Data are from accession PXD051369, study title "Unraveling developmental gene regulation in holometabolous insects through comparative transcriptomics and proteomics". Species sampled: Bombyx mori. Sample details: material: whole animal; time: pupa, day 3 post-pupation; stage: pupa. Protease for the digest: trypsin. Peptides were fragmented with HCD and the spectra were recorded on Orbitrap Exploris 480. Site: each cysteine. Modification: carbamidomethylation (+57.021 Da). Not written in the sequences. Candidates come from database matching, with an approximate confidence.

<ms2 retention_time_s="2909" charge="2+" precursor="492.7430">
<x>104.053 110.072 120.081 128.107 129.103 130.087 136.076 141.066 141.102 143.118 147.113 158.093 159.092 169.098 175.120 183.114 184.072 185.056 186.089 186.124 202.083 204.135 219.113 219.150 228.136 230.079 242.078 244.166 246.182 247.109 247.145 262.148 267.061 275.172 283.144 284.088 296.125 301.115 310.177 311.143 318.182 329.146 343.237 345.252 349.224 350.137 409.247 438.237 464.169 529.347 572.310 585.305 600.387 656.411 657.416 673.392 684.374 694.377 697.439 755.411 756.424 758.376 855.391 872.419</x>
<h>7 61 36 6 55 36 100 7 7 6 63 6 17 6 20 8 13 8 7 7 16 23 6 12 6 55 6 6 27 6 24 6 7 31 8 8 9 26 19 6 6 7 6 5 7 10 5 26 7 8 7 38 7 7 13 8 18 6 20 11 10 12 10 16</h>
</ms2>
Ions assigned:
| m/z | ion |
|---|---|
| 120.081 | immonium F |
| 129.103 | y1-H2O |
| 130.087 | y1-NH3 |
| 136.076 | immonium Y |
| 147.113 | y1 |
| 186.124 | y2-H2O |
| 202.083 | a2 |
| 204.135 | y2 |
| 219.150 | internal-VF-CO |
| 230.079 | b2 |
| 247.145 | internal-VF |
| 275.172 | y3 |
| 284.088 | b3-NH3 |
| 301.115 | b3 |
| 318.182 | internal-AVF |
| 438.237 | y4 |
| 585.305 | y5 |
| 684.374 | y6 |
| 755.411 | y7 |
Peptide: NDAVFYAGK
Confidence in the match: 99%
Mods: none | Theoretical neutral mass: 983.4712 Da | Precursor error: +0.2 ppm | Explained intensity: 56% | Observed mass: 983.471 Da | Residues whose order the peaks leave open: N1-D2